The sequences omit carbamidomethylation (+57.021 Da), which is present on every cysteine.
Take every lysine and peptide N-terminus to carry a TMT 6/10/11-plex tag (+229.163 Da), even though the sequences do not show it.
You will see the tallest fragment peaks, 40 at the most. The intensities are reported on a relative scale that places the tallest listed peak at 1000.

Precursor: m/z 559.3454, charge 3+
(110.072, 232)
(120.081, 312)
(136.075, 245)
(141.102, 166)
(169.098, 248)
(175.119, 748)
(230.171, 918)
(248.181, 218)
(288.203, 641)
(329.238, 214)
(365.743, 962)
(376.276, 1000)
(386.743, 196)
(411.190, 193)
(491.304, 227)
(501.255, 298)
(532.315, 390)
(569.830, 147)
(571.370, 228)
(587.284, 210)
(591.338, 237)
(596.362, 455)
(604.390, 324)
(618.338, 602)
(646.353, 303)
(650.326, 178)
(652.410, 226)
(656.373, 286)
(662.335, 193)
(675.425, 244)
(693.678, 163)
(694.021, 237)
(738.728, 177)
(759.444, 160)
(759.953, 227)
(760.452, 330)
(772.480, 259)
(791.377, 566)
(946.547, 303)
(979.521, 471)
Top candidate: ELVLFDKPTR (confidence 0.25); else EIVLFDKPTR (confidence 0.25); else anything else (confidence 0.50)
I/L variants: identical fragment masses.
Measured neutral mass: 1675.014 Da
Peak assignments for the leading candidate: 120.081 [imm(F)], 175.119 [y(1)], 230.171 [intact tag], 365.743 [y(4)^2], 571.370 [b(3)], 652.410 [b(7)^2], 946.547 [b(6)]

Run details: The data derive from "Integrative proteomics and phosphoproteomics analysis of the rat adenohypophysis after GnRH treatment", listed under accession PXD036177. Species of origin: Rattus norvegicus. Recorded for this sample: material: adenohypophysis; multiplexed conditions: negative control and GnRH (gonadorelin) treated. The protein sample was treated with trypsin for digestion. Setup: Q Exactive HF, HCD.